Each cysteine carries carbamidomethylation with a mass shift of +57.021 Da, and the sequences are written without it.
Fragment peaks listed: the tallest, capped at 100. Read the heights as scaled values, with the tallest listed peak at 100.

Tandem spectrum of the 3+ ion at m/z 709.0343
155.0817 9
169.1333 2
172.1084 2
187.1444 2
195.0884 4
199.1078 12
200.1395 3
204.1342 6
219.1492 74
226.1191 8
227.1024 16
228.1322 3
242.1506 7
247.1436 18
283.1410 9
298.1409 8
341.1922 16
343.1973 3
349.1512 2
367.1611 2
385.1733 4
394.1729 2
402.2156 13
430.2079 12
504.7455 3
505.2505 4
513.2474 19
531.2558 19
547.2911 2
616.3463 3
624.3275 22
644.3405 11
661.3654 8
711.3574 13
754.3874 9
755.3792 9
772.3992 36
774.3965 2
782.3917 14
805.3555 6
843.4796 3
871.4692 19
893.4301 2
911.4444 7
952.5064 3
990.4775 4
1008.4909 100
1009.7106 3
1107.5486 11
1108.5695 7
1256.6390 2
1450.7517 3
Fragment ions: 204.13 (y2 +GK), 341.19 (y3 +H), 624.33 (y5 +PW), 711.36 (y6 +S), 782.39 (y7 +A), 911.44 (y8 +E), 1008.49 (y9 +P), 504.75 (y9 2+), 1107.55 (y10 +V), 247.14 (b2 +FV), 893.43 (y8-H2O), 990.48 (y9-H2O), 219.15 (a2), 155.08 (int PG), 195.09 (int HG), 199.11 (int PE-CO), 200.14 (int QV-CO), 226.12 (int PGA), 227.10 (int PE), 228.13 (int QV), 242.15 (int LQ), 283.14 (int PGAG), 298.14 (int PEA), 343.20 (int TLQ), 385.17 (int PEAS), 430.21 (int PGAGF), 531.26 (int PGAGFT)
Potential peptides:
- FVPGAGFTLQVPEASPWHGK (prob. 90%)
Modified residues: none | Chemical formula: C101H145N25O26 | Monoisotopic mass: 2124.0793 Da | Explained intensity: 70% | Protein: Ribosome maturation factor RimM (rimM, A0ACD4B1K8) | Protein positions: 47-66 | Order not fixed by the main ion series: F1-V2, P3-Q10, P16-W17, G19-K20

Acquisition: Source organism: Microbacterium sp. Sample conditions: strain: HG3. The peptides result from digestion with trypsin. Instrument of acquisition: Q Exactive HF.